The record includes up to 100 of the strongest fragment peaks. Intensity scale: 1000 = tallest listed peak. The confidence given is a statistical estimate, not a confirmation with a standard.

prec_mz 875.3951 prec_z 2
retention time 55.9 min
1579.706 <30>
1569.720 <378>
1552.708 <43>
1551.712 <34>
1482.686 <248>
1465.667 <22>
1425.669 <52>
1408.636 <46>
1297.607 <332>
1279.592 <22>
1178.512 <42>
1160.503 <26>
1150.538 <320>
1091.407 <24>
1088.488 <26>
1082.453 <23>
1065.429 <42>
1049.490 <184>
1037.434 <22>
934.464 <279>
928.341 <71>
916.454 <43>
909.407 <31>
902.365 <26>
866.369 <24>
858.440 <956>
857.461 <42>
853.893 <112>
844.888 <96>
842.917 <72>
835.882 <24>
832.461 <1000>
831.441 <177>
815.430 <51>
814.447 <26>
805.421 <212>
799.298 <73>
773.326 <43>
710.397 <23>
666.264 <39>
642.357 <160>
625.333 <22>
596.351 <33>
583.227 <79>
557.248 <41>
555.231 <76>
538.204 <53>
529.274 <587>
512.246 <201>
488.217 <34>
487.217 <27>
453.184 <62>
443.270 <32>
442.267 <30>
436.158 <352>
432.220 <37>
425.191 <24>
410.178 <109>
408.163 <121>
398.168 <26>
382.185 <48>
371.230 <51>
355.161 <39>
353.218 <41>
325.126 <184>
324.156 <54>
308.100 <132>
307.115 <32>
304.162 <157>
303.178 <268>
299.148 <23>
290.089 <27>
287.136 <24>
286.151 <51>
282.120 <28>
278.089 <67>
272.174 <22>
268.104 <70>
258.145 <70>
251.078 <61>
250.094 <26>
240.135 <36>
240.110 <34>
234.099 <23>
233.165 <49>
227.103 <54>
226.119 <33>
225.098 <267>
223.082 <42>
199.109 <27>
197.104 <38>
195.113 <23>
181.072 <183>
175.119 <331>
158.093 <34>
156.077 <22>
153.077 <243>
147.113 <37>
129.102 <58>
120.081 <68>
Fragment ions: 175.119 (y1); 303.178 (y2); 432.220 (y3); 529.274 (y4); 642.357 (y5); 805.421 (y6); 934.464 (y7); 1049.490 (y8); 1150.538 (y9); 1297.607 (y10); 1425.669 (y11); 1482.686 (y12); 1569.720 (y13); 181.072 (b1); 268.104 (b2); 325.126 (b3); 453.184 (b4); 158.093 (y1-NH3); 286.151 (y2-NH3); 512.246 (y4-NH3); 625.333 (y5-NH3); 916.454 (y7-H2O); 1279.592 (y10-H2O); 1408.636 (y11-NH3); 1465.667 (y12-NH3); 1551.712 (y13-H2O); 250.094 (b2-H2O); 307.115 (b3-H2O); 436.158 (b4-NH3); 583.227 (b5-NH3); 799.298 (b7-NH3); 928.341 (b8-NH3); 1091.407 (b9-NH3); 153.077 (a1); 240.110 (a2); 425.191 (a4); 199.109 (internal PE-CO); 227.103 (internal PE); 355.161 (internal PEQ); 120.081 (imm. F); 1552.708 (y13-H2O+i)
Putative peptide: [+43.0058]-HSGQFTDEYLPEQR, 0.99
Modified residues: carbamylation on the N-terminus
Chemical formula: C75H108N22O27
Precursor mass error: +0.1 ppm
Bonds covered: 13 of 13
Protein: Nidogen-2 (NID2, Q14112)
Residues: 1344-1357
Species: Homo sapiens
Precursor neutral mass: 1748.776 Da
Residues the ladder does not order: none

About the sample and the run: The sample was sourced from Homo sapiens. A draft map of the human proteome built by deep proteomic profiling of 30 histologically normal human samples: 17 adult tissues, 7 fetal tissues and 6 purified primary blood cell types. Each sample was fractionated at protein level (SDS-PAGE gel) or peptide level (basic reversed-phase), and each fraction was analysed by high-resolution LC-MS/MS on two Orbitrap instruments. Conditions of this sample: clinical group: histologically normal; time: fetal; material: heart; extract: basic reversed-phase peptide fractionation; method: basic reversed-phase fractionation, LTQ Orbitrap Elite; fraction: 07. Digestion of the proteins employed trypsin. Which fragmentation method? HCD.